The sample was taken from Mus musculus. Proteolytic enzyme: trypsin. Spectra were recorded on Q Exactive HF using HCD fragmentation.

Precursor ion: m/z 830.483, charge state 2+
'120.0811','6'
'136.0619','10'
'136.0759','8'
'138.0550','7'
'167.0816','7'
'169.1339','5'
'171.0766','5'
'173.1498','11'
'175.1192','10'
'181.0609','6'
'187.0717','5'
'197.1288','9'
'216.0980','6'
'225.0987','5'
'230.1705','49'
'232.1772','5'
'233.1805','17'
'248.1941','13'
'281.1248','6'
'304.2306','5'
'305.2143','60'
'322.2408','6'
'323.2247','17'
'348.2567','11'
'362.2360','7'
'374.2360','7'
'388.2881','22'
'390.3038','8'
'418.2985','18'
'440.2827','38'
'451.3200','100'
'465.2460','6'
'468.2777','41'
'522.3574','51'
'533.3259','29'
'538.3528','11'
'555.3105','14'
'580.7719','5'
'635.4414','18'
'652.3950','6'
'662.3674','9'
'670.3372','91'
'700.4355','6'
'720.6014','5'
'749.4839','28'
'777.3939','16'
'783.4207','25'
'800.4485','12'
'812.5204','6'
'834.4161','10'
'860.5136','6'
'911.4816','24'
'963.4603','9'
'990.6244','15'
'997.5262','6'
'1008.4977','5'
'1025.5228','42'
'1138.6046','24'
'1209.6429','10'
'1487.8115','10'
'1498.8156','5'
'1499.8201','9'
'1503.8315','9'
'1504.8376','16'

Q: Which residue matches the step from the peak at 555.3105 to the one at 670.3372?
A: That is a gap of 115.0267, so it matches aspartate (D) (residue mass 115.0269).

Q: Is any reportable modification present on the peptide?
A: The answer is yes: a TMTpro tag on the N-terminus and a TMTpro tag on K9.

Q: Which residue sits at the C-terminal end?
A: Lysine [K].

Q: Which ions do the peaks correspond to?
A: y1 = 451.3200, y2 = 522.3574, y3 = 635.4414, y4 = 749.4839, y6 = 990.6244, b1 = 468.2777, b2 = 555.3105, b3 = 670.3372, b4 = 783.4207, b5 = 911.4816, b6 = 1025.5228, b7 = 1138.6046, b8 = 1209.6429, y5-17 = 860.5136, b6-17 = 1008.4977, a1 = 440.2827, a6 = 997.5262, imm. Y = 136.0759, tag ion = 305.2143

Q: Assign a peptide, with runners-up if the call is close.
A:
1. (tmtpro)-YSDLQNLAK(tmtpro) [0.99]

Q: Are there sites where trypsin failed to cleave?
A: Zero.

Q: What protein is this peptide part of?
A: Nucleolar and spindle-associated protein 1 (Nusap1, Q9ERH4), residues 14 to 22.

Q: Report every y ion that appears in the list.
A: y1, y2, y3, y4 and y6.

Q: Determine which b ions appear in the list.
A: b1, b2, b3, b4, b5, b6, b7 and b8.